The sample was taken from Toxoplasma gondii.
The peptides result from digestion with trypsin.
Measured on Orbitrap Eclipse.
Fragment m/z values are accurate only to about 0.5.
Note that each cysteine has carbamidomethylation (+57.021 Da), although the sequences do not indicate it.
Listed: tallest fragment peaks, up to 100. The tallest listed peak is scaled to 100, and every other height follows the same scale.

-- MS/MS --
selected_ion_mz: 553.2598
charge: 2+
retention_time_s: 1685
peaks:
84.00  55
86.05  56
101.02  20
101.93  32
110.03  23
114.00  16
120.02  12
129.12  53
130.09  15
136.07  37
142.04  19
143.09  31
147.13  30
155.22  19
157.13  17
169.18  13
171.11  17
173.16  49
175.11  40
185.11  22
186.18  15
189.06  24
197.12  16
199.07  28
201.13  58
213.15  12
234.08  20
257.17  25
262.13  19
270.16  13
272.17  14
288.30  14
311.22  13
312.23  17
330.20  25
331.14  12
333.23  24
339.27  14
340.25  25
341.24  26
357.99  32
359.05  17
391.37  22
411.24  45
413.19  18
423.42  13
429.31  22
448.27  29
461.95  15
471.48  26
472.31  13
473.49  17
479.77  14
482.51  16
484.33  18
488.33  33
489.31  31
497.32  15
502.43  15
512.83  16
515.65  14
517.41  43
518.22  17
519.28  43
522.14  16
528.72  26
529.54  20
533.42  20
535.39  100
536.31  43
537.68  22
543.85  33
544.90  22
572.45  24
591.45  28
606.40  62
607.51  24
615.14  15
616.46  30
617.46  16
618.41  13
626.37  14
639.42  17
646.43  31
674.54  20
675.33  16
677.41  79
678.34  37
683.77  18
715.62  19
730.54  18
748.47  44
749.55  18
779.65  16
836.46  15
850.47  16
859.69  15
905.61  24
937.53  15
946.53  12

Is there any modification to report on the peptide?
Yes, specifically acetylation on the N-terminus.

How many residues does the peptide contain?
11 residues in total.

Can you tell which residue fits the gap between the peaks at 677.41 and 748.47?
The residue matching the gap of 71.06 is alanine (A), residue mass 71.04.

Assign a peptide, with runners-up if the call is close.
  (ac)-VDTAASADSAR, very strong, 99%

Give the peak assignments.
a1 114.00 | b1 142.04 | y1-H2O 157.13 | y1 175.11 | b2 257.17 | a3 330.20 | y3 333.23 | b3-H2O 340.25 | b3 357.99 | b4-H2O 411.24 | b4 429.31 | y4 448.27 | y5 519.28 | y6 606.40 | y6+i 607.51 | y7 677.41 | y7+i 678.34 | y8 748.47 | y8+i 749.55

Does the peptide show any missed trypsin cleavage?
Zero missed sites.

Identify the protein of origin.
Methionine aminopeptidase (TGME49_248850, A0A125YXK8), residues 2 to 12.

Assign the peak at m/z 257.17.
The ion b2 gives the peak at m/z 257.17; it corresponds to the first 2 residues (VD), charge 1+.